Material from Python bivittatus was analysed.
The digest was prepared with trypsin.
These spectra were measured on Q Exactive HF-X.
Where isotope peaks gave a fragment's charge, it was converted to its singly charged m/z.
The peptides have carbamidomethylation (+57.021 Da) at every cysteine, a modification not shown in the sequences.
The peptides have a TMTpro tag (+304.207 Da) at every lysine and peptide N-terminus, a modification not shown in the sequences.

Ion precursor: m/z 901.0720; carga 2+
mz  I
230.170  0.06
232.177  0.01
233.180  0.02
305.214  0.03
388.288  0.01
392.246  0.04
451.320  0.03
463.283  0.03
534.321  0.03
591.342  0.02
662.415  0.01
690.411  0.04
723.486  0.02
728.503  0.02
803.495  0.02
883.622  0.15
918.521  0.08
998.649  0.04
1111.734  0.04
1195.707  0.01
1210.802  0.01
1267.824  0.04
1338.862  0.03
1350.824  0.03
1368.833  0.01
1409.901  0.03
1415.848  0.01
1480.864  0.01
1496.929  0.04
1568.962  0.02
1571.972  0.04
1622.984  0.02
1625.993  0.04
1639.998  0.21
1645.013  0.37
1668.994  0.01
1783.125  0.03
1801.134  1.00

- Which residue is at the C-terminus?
  It is lysine (K).

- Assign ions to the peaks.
  y1 451.320, y2 883.622, y3 998.649, y4 1111.734, y5 1210.802, y6 1267.824, y7 1338.862, y8 1409.901, b1 392.246, b2 463.283, b3 534.321, b4 591.342, b5 690.411, b6 803.495, b7 918.521, b8 1350.824, a5 662.415, prec 1801.134, whole tag 305.214

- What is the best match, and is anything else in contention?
  * SAAGVLDKK, 99%

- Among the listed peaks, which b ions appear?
  b1, b2, b3, b4, b5, b6, b7 and b8.